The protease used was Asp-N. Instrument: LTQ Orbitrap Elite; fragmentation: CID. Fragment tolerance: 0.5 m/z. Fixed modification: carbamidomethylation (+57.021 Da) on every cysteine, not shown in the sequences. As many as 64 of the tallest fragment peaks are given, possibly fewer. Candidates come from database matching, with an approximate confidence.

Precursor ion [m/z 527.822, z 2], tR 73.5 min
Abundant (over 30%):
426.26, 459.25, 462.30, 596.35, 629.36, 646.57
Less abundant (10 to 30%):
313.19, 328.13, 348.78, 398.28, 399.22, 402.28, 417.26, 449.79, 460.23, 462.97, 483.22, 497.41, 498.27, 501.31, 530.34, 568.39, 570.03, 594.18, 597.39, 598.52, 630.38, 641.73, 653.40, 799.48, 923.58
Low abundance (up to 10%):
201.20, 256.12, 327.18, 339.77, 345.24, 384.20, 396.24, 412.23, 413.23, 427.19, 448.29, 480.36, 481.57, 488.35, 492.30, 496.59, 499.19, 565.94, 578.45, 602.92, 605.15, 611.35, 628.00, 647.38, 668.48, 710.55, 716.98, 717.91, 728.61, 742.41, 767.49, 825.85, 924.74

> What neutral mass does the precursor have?
With 1.00728 as the proton mass, (m/z − 1.00728) × 2 = 1053.629 Da.

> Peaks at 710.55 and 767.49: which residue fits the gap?
With a residue mass of 57.02, glycine (G) matches the gap of 56.94.

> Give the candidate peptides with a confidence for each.
GVVGIVAGGGRI (99%)

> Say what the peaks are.
y3: 345.24
y4: 402.28
y5: 459.25
y6: 530.34
y7: 629.36
y8: 742.41
y9: 799.48
y10 2+: 449.79
b3: 256.12
b4: 313.19
b5: 426.26
b7: 596.35
b8: 653.40
b9: 710.55
b10: 767.49
b11: 923.58
b11 2+: 462.30
y3-H2O: 327.18
y4-H2O: 384.20
b7-H2O: 578.45
a5: 398.28
a7: 568.39
b5 13C: 427.19
y5 13C: 460.23
b7 13C: 597.39
y7 13C: 630.38
b11 13C: 924.74